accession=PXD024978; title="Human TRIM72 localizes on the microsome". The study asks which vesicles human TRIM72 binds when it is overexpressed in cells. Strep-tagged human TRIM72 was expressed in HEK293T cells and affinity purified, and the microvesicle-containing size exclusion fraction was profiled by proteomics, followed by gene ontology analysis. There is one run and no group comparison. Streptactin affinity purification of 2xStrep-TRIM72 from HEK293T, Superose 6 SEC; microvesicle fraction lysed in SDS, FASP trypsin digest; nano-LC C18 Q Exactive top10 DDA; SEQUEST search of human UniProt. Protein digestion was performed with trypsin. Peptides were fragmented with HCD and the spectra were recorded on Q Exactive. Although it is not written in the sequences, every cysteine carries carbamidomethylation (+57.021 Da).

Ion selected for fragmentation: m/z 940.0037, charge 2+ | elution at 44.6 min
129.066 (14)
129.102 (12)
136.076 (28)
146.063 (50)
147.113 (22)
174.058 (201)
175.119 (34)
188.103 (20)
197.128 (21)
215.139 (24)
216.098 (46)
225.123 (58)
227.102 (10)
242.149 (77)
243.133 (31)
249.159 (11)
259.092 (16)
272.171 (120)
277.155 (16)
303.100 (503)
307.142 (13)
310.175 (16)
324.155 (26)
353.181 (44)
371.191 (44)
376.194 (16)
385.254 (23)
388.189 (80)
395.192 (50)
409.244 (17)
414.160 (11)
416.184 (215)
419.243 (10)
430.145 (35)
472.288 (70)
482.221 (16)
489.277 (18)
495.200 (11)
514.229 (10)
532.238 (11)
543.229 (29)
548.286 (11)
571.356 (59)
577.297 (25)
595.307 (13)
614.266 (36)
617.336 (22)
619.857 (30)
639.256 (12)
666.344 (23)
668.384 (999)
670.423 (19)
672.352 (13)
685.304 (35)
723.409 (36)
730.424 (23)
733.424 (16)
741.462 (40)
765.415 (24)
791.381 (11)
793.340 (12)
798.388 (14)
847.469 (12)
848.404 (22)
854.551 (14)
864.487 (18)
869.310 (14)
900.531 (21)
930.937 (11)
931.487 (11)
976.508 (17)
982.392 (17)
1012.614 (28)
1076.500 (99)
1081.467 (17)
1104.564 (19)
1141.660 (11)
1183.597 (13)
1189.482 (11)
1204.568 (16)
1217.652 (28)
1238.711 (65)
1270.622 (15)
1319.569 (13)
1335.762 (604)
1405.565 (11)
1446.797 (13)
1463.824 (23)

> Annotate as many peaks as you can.
175.119,y1
272.171,y2
385.254,y3
472.288,y4
571.356,y5
670.423,y6
741.462,y7
854.551,y8
1012.614,y10
1141.660,y11
1238.711,y12
619.857,y12^2+
1335.762,y13
668.384,y13^2+
1463.824,y14
174.058,b1
303.100,b2
416.184,b3
1446.797,y14-NH3
723.409,y14-H2O^2+
146.063,a1
388.189,a3
931.487,p-NH3^2+
215.139,int(EL-CO)
225.123,int(EL-H2O)
227.102,int(PE)
242.149,int(LQ)
243.133,int(EL)
324.155,int(PPE)
353.181,int(ELQ-H2O)
371.191,int(ELQ)
395.192,int(PPEA)
482.221,int(PPEAS)
595.307,int(PPEASI)

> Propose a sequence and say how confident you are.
{"[+42.0106]-MELQPPEASIAVVSIPR": "99%"}

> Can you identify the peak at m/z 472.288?
The ion observed at m/z 472.288 is y4. It represents the last 4 residues (SIPR), charge 1+.

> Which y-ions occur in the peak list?
y1, y2, y3, y4, y5, y6, y7, y8, y10, y11, y12, y13 and y14.

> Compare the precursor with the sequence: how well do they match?
By calculation the m/z is 940.0033, which means an error of +0.4 ppm.

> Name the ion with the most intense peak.
Ion y13^2+ is the peak at m/z 668.384: the last 13 residues (PPEASIAVVSIPR), charge 2+.